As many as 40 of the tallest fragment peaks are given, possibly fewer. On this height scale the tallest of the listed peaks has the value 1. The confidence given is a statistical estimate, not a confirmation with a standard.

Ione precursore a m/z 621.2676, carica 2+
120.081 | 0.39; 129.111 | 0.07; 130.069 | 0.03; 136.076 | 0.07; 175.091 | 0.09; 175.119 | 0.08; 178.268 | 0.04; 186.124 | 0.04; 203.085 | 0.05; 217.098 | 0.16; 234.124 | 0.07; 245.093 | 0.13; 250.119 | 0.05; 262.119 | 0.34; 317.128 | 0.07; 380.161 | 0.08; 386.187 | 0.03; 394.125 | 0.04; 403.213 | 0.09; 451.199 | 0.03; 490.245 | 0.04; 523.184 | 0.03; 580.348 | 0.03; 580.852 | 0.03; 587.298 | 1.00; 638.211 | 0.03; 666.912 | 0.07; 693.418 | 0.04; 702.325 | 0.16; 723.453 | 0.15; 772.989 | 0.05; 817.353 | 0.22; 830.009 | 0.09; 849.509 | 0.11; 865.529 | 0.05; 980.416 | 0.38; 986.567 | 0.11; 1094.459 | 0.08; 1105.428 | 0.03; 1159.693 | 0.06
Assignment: FNYDDPSPMR
Probability: 0.99
Molecular formula: C54H76N14O18S
Theoretical neutral mass: 1240.5183 Da
Intensity explained: 68%
From protein: Outer membrane lipoproteins carrier protein (RHE_CH03971, Q2K370)
Species: Rhizobium etli
Measured neutral mass: 1240.521 Da
Order not fixed by the main ion series: P8-M9
Peak labels:
120.081: imm(F)
136.076: imm(Y)
175.119: y1
234.124: a2
245.093: b2-NH3
262.119: b2
386.187: y3-NH3
394.125: int YDD
403.213: y3
490.245: y4
523.184: b4-NH3
587.298: y5
638.211: b5-NH3
702.325: y6
817.353: y7
980.416: y8
1094.459: y9

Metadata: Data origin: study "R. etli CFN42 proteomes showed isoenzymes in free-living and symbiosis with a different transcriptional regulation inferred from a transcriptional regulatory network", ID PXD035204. Species sampled: Rhizobium etli CFN 42. Cells lysed in urea/CHAPS, reduced, alkylated with IAA, ethanol-precipitated, lysines chemically acetylated, trypsin-digested, SDC removed; nano-LC-MS/MS on Orbitrap, MaxQuant label-free identification. Sample details: strain: CFN42; material: free-living cells; setting: free-living culture; time: 6 h growth; medium: minimal medium with ammonium chloride and succinate. Digestion enzyme: trypsin. Mass spectrometer LTQ, fragmentation HCD.